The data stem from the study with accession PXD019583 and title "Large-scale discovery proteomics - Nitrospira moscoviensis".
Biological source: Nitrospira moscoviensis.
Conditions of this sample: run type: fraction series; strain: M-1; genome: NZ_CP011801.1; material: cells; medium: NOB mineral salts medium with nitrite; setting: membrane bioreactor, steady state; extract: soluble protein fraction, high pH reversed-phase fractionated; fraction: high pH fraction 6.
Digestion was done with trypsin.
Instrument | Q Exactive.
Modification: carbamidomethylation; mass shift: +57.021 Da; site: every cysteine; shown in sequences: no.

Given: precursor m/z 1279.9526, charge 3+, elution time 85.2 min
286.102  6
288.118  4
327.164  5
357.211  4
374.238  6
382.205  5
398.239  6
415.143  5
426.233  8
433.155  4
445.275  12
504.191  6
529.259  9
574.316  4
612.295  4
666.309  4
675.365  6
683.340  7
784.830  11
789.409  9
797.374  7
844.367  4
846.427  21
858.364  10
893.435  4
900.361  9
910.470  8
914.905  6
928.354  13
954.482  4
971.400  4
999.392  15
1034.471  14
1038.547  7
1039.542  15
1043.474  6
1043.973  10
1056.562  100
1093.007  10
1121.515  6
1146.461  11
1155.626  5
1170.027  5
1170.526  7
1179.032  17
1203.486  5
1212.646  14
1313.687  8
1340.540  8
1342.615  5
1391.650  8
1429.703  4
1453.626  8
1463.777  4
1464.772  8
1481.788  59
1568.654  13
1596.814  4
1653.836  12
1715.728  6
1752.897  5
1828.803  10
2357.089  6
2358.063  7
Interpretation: DTSEAETGHAFGHLDFLKEVGDPATGVPIGNTEANLK [very strong, 99%]
Modified residues: none | Chemical formula: C167H257N45O59 | Explained intensity: 88% | Neutral mass: 3836.836 Da | Stretches of unproven order: D1-E4, E6-H9, K18-E19, P23-A24, P28-I29, N35-K37
Ion assignments:
| m/z | ion |
|---|---|
| 286.102 | b3-H2O |
| 288.118 | int. SEA |
| 327.164 | int. PATG |
| 357.211 | y3-NH3 |
| 374.238 | y3 |
| 382.205 | int. PIGN |
| 415.143 | b4-H2O |
| 426.233 | int. PATGV |
| 433.155 | b4 |
| 445.275 | y4 |
| 504.191 | b5 |
| 574.316 | y5 |
| 612.295 | int. PIGNTE |
| 675.365 | y6 |
| 784.830 | b15++ |
| 789.409 | y7 |
| 846.427 | y8 |
| 858.364 | b16++ |
| 900.361 | a9 |
| 914.905 | b17++ |
| 928.354 | b9 |
| 971.400 | a10 |
| 999.392 | b10 |
| 1034.471 | b19-H2O++ |
| 1038.547 | y10-H2O |
| 1039.542 | y10-NH3 |
| 1043.474 | b19++ |
| 1043.973 | b19++ isotope |
| 1056.562 | y10 |
| 1093.007 | b20++ |
| 1121.515 | b21++ |
| 1146.461 | b11 |
| 1155.626 | y11 |
| 1170.027 | b22-H2O++ |
| 1170.526 | b22-NH3++ |
| 1179.032 | b22++ |
| 1203.486 | b12 |
| 1212.646 | y12 |
| 1313.687 | y13 |
| 1340.540 | b13 |
| 1391.650 | b27++ |
| 1453.626 | b14 |
| 1463.777 | y15-H2O |
| 1464.772 | y15-NH3 |
| 1481.788 | y15 |
| 1568.654 | b15 |
| 1596.814 | y16 |
| 1653.836 | y17 |
| 1715.728 | b16 |
| 1752.897 | y18 |
| 1828.803 | b17 |